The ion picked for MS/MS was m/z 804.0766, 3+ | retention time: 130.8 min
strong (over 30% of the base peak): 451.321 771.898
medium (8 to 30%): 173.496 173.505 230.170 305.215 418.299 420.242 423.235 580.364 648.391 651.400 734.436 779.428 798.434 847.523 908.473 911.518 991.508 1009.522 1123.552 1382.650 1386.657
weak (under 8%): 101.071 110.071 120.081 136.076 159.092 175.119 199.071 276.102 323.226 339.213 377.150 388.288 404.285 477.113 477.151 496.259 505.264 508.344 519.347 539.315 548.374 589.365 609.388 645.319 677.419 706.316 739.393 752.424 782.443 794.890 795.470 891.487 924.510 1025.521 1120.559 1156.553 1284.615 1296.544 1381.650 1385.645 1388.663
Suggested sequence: [TMTpro]-LTEMETM[Oxidation]QSQLM[Oxidation]AEK[TMTpro], 0.99
Modifications: a TMTpro tag on the N-terminus, oxidation on M7, oxidation on M12 and a TMTpro tag on K15
Chemical formula: C88[13C]14H174N20[15N]4O35S3
Monoisotopic mass: 2409.2087 Da
Explained intensity: 40%
Backbone bonds with an ion: 13 of 14
Organism: Mus musculus
Stretches of unproven order: S9-Q10
Peak assignments:
101.07  imm. Q
305.22  tag ion
377.15  int(TM[Oxidation]Q)
418.30  b1
451.32  y1
519.35  b2
580.36  y2
648.39  b3
651.40  y3
734.44  y4-CH4SO
779.43  b4
798.43  y4
847.52  y5-CH4SO
908.47  b5
911.52  y5
991.51  b6-H2O
1009.52  b6
1156.55  b7
1284.62  b8

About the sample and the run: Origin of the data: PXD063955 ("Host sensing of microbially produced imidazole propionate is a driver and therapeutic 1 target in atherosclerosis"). Material from Mus musculus was analysed. Cells lysed in 2% SDS/TCEP buffer with protease and phosphatase inhibitors, boiled, clarified; protein digested and analysed by LC-MS/MS on an Orbitrap Fusion, likely isobaric-labelled multiplexes with peptide fractions. Protein cleavage by trypsin. Acquired on Orbitrap Fusion with HCD.